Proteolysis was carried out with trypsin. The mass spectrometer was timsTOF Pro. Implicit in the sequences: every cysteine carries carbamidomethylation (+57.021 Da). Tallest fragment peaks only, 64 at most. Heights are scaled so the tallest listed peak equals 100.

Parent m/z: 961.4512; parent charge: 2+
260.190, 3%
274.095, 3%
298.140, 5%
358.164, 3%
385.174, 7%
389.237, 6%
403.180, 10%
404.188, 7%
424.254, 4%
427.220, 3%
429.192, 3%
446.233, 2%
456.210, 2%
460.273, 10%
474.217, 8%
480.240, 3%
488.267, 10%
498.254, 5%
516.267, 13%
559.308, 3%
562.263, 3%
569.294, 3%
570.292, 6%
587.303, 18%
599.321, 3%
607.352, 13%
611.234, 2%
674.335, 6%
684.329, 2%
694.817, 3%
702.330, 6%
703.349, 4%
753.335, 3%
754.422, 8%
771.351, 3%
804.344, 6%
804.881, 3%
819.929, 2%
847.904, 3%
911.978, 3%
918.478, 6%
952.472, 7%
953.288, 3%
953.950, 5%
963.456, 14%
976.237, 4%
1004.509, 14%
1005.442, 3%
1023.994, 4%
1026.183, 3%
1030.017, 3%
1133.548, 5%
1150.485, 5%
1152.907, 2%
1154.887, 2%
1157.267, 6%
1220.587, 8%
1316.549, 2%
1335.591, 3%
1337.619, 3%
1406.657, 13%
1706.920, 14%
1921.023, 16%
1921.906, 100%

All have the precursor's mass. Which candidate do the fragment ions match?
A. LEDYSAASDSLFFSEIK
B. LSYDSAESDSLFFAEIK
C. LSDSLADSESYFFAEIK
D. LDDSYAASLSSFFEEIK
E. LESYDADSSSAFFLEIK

Candidate C, LSDSLADSESYFFAEIK. b and y ion matches: 2 for A, 4 for B, 14 for C, 1 for D and 1 for E.

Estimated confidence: 99%
What each peak is: 298.140 (b3-H2O+); 385.174 (b4-H2O+); 389.237 (y3+); 403.180 (b4+); 460.273 (y4+); 498.254 (b5-H2O+); 516.267 (b5+); 559.308 (a6+); 569.294 (b6-H2O+); 587.303 (b6+); 607.352 (y5+); 674.335 (a7+); 684.329 (b7-H2O+); 694.817 (y12-H2O++); 702.330 (b7+); 754.422 (y6+); 771.351 (b8-H2O+); 1004.509 (y8+); 1005.442 (b10+); 1133.548 (y9+); 1150.485 (b11-H2O+); 1220.587 (y10+); 1335.591 (y11+); 1406.657 (y12+); 1921.906 (prec+)